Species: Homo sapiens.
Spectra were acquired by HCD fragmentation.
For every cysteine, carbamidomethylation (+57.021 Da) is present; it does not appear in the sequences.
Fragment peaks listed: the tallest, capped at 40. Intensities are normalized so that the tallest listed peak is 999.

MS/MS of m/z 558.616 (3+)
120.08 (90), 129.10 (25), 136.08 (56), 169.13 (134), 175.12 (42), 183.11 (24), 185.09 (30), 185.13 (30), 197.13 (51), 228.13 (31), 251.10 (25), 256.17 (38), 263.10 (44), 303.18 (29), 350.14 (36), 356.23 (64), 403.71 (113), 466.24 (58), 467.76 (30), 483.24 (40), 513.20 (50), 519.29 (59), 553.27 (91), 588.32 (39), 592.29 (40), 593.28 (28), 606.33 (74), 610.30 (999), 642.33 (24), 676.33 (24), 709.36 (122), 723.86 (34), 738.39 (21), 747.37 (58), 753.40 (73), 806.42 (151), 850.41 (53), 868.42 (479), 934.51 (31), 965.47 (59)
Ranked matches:
* KGAVYSFDPVGSYQR (confidence 0.99)
Theoretical neutral mass: 1672.8209 Da | Backbone bonds with an ion: 11 of 14 | Organism: Homo sapiens
Identified fragments: 175.12 -> y1, 303.18 -> y2, 466.24 -> y3, 553.27 -> y4, 610.30 -> y5, 709.36 -> y6, 806.42 -> y7, 403.71 -> y7++, 356.23 -> b4, 519.29 -> b5, 606.33 -> b6, 753.40 -> b7, 868.42 -> b8, 965.47 -> b9, 483.24 -> b9++, 592.29 -> y5-H2O, 588.32 -> b6-H2O, 850.41 -> b8-H2O, 169.13 -> int(PV-CO), 197.13 -> int(PV), 228.13 -> int(GAV), 251.10 -> int(YS), 263.10 -> int(FD), 350.14 -> int(SFD), 513.20 -> int(YSFD), 120.08 -> immonium F, 136.08 -> immonium Y